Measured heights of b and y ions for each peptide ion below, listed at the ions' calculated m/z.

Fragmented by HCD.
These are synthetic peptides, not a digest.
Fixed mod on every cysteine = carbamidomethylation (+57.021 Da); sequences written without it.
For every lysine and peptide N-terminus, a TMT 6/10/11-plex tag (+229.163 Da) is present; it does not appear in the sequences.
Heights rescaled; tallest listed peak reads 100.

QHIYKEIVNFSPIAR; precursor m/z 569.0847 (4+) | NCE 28
-----
120.0811 21 <imm. F>
175.1190 14 <y(1)>
228.6501 14 <y(4)(2+)>
246.1561 4 <y(2)>
248.1475 13 <b(2)(2+)>
272.1661 4 <y(5)(2+)>
304.6895 14 <b(3)(2+)>
358.2288 6 <b(1)>
359.2401 8 <y(3)>
376.9025 18 <b(5)(3+)>
386.2212 5 <b(4)(2+)>
419.9167 100 <b(6)(3+)>
456.2929 64 <y(4)>
457.6114 49 <b(7)(3+)>
490.6342 22 <b(8)(3+)>
495.2877 46 <b(2)>
528.6485 33 <b(9)(3+)>
543.3250 35 <y(5)>
564.8502 21 <b(5)(2+)>
577.6713 9 <b(10)(3+)>
606.6820 3 <b(11)(3+)>
608.3718 6 <b(3)>
629.3714 32 <b(6)(2+)>
639.3701 1 <y(14)(3+)>
685.9135 28 <b(7)(2+)>
690.3933 22 <y(6)>
735.4477 23 <b(8)(2+)>
751.9482 6 <y(11)(2+)>
771.4351 4 <b(4)>
804.4363 41 <y(7)>
833.4799 15 <y(12)(2+)>
866.0034 4 <b(10)(2+)>
890.0220 3 <y(13)(2+)>
903.5047 18 <y(8)>
909.5193 3 <b(11)(2+)>
1016.5887 3 <y(9)>
-----

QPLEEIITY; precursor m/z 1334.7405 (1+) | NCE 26
-----
358.2288 33 <b(1)>
455.2816 2 <b(2)>
568.3656 8 <b(3)>
697.4082 20 <b(4)>
826.4508 49 <b(5)>
939.5349 88 <b(6)>
977.5190 20 <y(8)>
1052.6189 100 <b(7)>
1153.6666 49 <b(8)>
-----

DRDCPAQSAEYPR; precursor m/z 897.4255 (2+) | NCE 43
-----
175.1190 84 <y(1)>
272.1717 87 <y(2)>
345.1971 57 <b(1)>
435.2350 100 <y(3)>
472.7265 16 <b(6)(2+)>
501.2982 28 <b(2)>
536.7558 61 <b(7)(2+)>
564.2776 8 <y(4)>
580.2718 72 <b(8)(2+)>
615.7903 48 <b(9)(2+)>
616.3252 59 <b(3)>
635.3148 11 <y(5)>
680.3116 75 <b(10)(2+)>
722.3468 16 <y(6)>
725.3306 38 <y(12)(2+)>
761.8433 7 <b(11)(2+)>
776.3558 8 <b(4)>
810.3697 5 <b(12)(2+)>
850.4053 11 <y(7)>
921.4424 7 <y(8)>
944.4457 16 <b(6)>
1018.4952 44 <y(9)>
1072.5043 8 <b(7)>
1159.5364 7 <b(8)>
1178.5259 51 <y(10)>
1230.5735 7 <b(9)>
1293.5529 13 <y(11)>
1359.6161 23 <b(10)>
-----

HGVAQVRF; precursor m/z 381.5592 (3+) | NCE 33
-----
166.0863 3 <y(1)>
184.1182 74 <b(1)(2+)>
212.6289 31 <b(2)(2+)>
262.1631 9 <b(3)(2+)>
297.6817 4 <b(4)(2+)>
310.6794 1 <y(5)(2+)>
322.1874 7 <y(2)>
361.7110 1 <b(5)(2+)>
367.2291 23 <b(1)>
421.2558 27 <y(3)>
424.2506 100 <b(2)>
523.3190 22 <b(3)>
549.3143 36 <y(4)>
594.3561 7 <b(4)>
620.3515 77 <y(5)>
719.4199 5 <y(6)>
776.4413 3 <y(7)>
-----

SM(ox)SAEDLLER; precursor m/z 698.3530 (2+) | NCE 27
-----
175.1190 66 <y(1)>
304.1616 4 <y(2)>
317.2022 13 <b(1)>
417.2456 3 <y(3)>
464.2376 5 <b(2)>
530.3297 100 <y(4)>
551.2697 3 <b(3)>
622.3068 3 <b(4)>
645.3566 18 <y(5)>
751.3494 8 <b(5)>
774.3992 1 <y(6)>
845.4363 5 <y(7)>
866.3763 41 <b(6)>
932.4683 4 <y(8)>
979.4604 7 <b(7)>
1092.5444 6 <b(8)>
1221.5870 10 <b(9)>
-----

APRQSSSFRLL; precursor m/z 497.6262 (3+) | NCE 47
-----
132.1019 10 <y(1)>
245.1860 5 <y(2)>
277.6842 17 <b(3)(2+)>
301.2073 100 <b(1)>
341.7135 2 <b(4)(2+)>
398.2601 4 <b(2)>
401.2871 5 <y(3)>
428.7455 8 <b(6)(2+)>
469.2587 2 <y(8)(2+)>
472.2616 21 <b(7)(2+)>
545.7958 9 <b(8)(2+)>
548.3555 7 <y(4)>
595.8356 3 <y(10)(2+)>
635.3875 12 <y(5)>
722.4196 11 <y(6)>
809.4516 12 <y(7)>
937.5101 7 <y(8)>
943.5159 1 <b(7)>
1090.5842 1 <b(8)>
-----

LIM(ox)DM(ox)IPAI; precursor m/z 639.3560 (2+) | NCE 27
-----
203.1390 4 <y(2)>
300.1918 100 <y(3)>
413.2758 2 <y(4)>
456.3383 2 <b(2)>
603.3737 2 <b(3)>
718.4007 9 <b(4)>
865.4361 24 <b(5)>
978.5201 87 <b(6)>
1146.6100 1 <b(8)>
-----